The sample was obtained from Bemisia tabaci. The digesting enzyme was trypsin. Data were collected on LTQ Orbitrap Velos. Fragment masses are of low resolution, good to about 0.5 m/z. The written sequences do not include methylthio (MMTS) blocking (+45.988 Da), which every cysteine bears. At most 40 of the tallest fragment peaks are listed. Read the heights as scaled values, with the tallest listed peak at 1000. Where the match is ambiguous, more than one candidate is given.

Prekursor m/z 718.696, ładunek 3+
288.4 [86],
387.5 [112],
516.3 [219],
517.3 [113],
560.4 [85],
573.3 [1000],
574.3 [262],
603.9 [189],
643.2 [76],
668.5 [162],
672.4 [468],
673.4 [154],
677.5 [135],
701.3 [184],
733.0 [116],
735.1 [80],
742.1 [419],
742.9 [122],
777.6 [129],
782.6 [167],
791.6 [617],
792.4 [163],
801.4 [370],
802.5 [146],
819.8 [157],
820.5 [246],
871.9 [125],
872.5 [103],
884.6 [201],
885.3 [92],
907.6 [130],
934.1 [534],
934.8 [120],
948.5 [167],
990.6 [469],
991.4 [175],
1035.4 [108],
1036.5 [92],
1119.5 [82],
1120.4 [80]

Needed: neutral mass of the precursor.
Computed: 2153.066 Da. Method: (m/z − 1.00728) × 3.

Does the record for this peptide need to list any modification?
No, there is none to report.

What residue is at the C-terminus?
Residue: arginine (R).

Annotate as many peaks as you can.
516.3 (y4), 573.3 (y5), 672.4 (y6), 801.4 (y7), 948.5 (y8), 1035.4 (y9), 1119.5 (b9), 560.4 (b9 2+), 603.9 (b10 2+), 677.5 (b11 2+), 742.1 (b12 2+), 791.6 (b13 2+), 819.8 (b14 2+), 884.6 (b15 2+), 934.1 (b16 2+), 990.6 (b17 2+), 668.5 (b11-H2O 2+), 733.0 (b12-H2O 2+), 782.6 (b13-H2O 2+), 574.3 (y5 isotope), 673.4 (y6 isotope), 802.5 (y7 isotope)

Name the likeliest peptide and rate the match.
YVREDVDELSFEVGEVIR - 99%

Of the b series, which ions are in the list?
b9, b10, b11, b12, b13, b14, b15, b16 and b17.